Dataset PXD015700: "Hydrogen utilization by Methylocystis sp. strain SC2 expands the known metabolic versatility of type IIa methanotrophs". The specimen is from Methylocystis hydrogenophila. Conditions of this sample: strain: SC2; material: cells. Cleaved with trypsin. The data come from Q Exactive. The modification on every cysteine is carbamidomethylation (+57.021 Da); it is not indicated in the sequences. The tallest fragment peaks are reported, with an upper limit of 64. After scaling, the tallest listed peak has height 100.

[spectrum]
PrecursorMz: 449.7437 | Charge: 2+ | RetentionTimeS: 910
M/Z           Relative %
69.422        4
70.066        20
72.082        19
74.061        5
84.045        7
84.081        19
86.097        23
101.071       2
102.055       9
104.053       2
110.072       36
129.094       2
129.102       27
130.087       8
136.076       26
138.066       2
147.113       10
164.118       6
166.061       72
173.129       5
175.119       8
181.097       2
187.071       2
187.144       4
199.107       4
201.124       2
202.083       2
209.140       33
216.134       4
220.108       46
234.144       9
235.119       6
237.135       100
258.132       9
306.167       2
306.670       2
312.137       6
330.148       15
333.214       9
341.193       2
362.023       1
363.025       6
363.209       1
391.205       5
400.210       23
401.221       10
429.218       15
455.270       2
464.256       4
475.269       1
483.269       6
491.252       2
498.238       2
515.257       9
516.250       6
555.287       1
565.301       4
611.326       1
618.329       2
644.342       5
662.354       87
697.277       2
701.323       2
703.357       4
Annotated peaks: 147.113 is y1 +K, 234.144 is y2 +S, 333.214 is y3 +V, 464.256 is y4 +M, 565.301 is y5 +T, 662.354 is y6 +P, 400.210 is y7 2+ +H, 237.135 is b2 +VH, 129.102 is y1-H2O, 130.087 is y1-NH3, 216.134 is y2-H2O, 644.342 is y6-H2O, 391.205 is y7-H2O 2+, 209.140 is a2, 181.097 is internal PT-H2O, 199.107 is internal PT, 235.119 is internal HP, 312.137 is internal PTM-H2O, 330.148 is internal PTM, 429.218 is internal PTMV, 516.250 is internal PTMVS, 70.066 is immonium P, 72.082 is immonium V, 74.061 is immonium T, 84.081 is immonium K-NH3, 104.053 is immonium M, 110.072 is immonium H
Peptide: VHPTMVSK (confidence 0.99)
Modifications: none | Elemental formula: C39H67N11O11S | Theoretical neutral mass: 897.4742 Da | Share of listed intensity explained: 63% | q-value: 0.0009